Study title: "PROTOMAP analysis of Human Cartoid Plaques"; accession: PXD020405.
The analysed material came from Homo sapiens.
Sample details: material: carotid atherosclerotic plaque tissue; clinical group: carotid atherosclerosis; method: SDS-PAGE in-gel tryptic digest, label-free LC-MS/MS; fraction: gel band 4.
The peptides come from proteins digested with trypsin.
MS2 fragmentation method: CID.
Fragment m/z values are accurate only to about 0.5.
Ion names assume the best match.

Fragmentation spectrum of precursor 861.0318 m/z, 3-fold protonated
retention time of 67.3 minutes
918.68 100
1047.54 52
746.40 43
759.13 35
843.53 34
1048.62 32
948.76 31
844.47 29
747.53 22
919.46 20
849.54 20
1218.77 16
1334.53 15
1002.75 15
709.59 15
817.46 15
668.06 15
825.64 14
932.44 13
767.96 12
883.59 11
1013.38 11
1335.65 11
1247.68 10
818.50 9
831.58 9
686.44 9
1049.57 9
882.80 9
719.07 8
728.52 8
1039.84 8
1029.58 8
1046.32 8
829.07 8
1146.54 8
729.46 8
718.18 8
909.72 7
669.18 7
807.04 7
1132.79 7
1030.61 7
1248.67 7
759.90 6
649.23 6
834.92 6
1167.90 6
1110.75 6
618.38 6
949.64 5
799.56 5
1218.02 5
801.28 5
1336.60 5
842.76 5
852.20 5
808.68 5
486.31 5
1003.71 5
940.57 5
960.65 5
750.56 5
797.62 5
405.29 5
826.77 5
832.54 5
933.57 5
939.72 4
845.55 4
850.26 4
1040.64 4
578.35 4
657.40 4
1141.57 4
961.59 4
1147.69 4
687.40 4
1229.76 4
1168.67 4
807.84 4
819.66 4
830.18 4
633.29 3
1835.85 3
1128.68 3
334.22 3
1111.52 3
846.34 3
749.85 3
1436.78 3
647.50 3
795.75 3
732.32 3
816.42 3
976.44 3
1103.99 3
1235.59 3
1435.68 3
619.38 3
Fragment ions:
  578.35 y5
  746.40 y7 +PA
  817.46 y8 +A
  932.44 y9 +D
  1047.54 y10 +D
  1146.54 y11 +V
  1247.68 y12 +T
  948.76 y17++
  1013.38 y18++ +E
  486.31 b5
  686.44 b7 +AE
  1235.59 b11
  1334.53 b12 +V
  668.06 b12++
  1435.68 b13 +T
  767.96 b14++ +V
  825.64 b15++ +D
  882.80 b16++ +D
  1835.85 b17 +A
  918.68 b17++
  1002.75 b19++ +PA
  1046.32 b20++ +S
  1218.02 b23++ +ENT
  1029.58 y10-H2O
  709.59 b13-H2O++
  759.13 b14-H2O++
  687.40 b7 isotope
  747.53 y7 isotope
  818.50 y8 isotope
  933.57 y9 isotope
  1147.69 y11 isotope
  1248.67 y12 isotope
  1335.65 b12 isotope
  1436.78 b13 isotope
Best hit: NDAGQAEC[Propionamide]SC[Carbamidomethyl]QVTVDDAPASENTK 70%
Neutral mass: 2580.074 Da